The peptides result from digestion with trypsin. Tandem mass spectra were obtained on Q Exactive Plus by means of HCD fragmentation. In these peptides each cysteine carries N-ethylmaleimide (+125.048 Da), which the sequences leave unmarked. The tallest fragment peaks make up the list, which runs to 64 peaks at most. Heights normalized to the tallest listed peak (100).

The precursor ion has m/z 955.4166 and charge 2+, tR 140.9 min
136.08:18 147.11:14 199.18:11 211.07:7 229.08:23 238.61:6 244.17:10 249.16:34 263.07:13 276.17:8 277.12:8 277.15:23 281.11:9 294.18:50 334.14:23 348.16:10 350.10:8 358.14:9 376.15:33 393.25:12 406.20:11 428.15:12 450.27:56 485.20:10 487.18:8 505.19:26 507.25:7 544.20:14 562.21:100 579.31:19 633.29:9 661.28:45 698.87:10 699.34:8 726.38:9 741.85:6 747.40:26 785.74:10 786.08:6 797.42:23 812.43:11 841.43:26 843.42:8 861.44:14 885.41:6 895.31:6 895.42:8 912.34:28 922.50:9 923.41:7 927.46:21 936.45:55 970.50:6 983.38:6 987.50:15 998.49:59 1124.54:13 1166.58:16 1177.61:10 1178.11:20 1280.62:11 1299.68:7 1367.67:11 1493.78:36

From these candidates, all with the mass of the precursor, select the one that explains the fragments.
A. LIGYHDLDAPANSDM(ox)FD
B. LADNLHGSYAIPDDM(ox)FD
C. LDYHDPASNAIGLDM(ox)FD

Answer: A
Matched b and y fragment ions: 12 for A, 4 for B and 4 for C.

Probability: 99%
Fragment matches:
- 136.08: Y immonium
- 199.18: a2
- 281.11: y2
- 350.10: SDM(ox) internal
- 428.15: y3
- 485.20: PANSD internal
- 699.34: b6
- 741.85: b14²⁺
- 812.43: b7
- 895.31: y8-NH3
- 912.34: y8
- 923.41: precursor-CH4SO²⁺
- 927.46: b8
- 970.50: a9
- 983.38: y9
- 998.49: b9
- 1166.58: b11
- 1280.62: b12
- 1367.67: b13